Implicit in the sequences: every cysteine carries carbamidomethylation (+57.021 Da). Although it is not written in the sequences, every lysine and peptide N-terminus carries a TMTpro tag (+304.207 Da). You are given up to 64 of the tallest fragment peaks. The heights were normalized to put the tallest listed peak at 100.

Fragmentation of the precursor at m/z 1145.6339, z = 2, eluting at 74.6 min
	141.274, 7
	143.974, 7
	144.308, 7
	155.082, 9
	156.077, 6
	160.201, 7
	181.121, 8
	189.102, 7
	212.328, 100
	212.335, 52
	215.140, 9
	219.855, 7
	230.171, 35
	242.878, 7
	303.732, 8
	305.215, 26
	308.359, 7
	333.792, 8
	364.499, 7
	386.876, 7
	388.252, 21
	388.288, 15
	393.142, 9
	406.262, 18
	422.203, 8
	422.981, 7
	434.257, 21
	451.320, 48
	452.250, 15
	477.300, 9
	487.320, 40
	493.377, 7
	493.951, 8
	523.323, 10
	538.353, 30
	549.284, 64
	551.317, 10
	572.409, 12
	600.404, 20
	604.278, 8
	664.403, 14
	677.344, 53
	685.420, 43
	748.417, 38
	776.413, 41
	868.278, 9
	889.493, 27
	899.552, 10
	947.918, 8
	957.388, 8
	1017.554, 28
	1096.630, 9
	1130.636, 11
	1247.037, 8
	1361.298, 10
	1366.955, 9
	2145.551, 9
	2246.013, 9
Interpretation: EDQVIQLM[+15.9949]NTIFSK (high, 99%)
Modified residues: oxidation on M8 | Molecular formula: C89[13C]14H170N20[15N]4O31S | Calculated mass: 2289.2536 Da | Precursor mass error: -0.1 ppm | Matched intensity: 44% | Species: Rattus norvegicus | Neutral mass: 2289.253 Da | Order not fixed by the main ion series: M8-N9, T10-I11
Fragment ions:
305.215,tag ion
406.262,a1
434.257,b1
451.320,y1
538.353,y2
549.284,b2
677.344,b3
685.420,y3
748.417,a4
776.413,b4
889.493,b5
899.552,y5
1017.554,b6
1096.630,y7-CH4SO
1130.636,b7

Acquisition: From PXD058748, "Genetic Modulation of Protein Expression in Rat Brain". The analysed material came from Rattus norvegicus. Sample details: material: whole brain. The protein sample was treated with trypsin for digestion. The peptide ions were fragmented by HCD; the mass spectrometer was Orbitrap Fusion.